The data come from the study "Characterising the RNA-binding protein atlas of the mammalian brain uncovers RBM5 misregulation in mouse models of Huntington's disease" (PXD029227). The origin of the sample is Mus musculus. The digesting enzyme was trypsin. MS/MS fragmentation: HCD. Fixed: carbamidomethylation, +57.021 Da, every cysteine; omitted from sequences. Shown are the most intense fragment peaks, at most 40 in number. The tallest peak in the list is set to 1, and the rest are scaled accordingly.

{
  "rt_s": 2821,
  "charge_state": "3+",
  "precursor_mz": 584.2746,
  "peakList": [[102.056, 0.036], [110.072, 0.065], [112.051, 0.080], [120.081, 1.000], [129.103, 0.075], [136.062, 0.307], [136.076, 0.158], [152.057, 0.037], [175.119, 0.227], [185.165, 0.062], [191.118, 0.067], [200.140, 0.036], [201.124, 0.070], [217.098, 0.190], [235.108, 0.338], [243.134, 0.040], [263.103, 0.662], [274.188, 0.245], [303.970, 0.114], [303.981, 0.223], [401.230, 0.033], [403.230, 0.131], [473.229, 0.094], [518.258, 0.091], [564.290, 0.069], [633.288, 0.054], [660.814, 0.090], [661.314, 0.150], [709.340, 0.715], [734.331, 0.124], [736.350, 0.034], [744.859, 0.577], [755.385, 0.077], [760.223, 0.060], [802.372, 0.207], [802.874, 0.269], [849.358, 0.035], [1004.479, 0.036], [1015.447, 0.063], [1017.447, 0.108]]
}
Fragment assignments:
  175.119 y1 +R
  274.188 y2 +V
  403.230 y3 +E
  518.258 y4 +D
  633.288 y5 +D
  734.331 y6 +T
  849.358 y7 +D
  1017.447 y9 +PA
  660.814 y11 2+ +FR
  709.340 y12 2+ +P
  473.229 y12 3+
  744.859 y13 2+ +A
  802.372 y14 2+ +D
  263.103 b2 +FD
  736.350 y13-NH3 2+
  235.108 a2
  401.230 int. PFR
  102.056 imm(E)
  120.081 imm(F)
  802.874 y14 2+ isotope
First choice: FDAPFRPADTDDEVR - confident
Mods: none | Formula: C76H111N21O27 | Monoisotopic mass: 1749.7958 Da | Intensity explained: 72% | Bonds covered: 12 of 14 | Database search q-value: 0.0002 | Protein: Metabotropic glutamate receptor 2 (Grm2, Q14BI2) | Protein positions: 428-442 | Species: Mus musculus | Precursor neutral mass: 1749.802 Da | Stretches of unproven order: F5-R6, P7-A8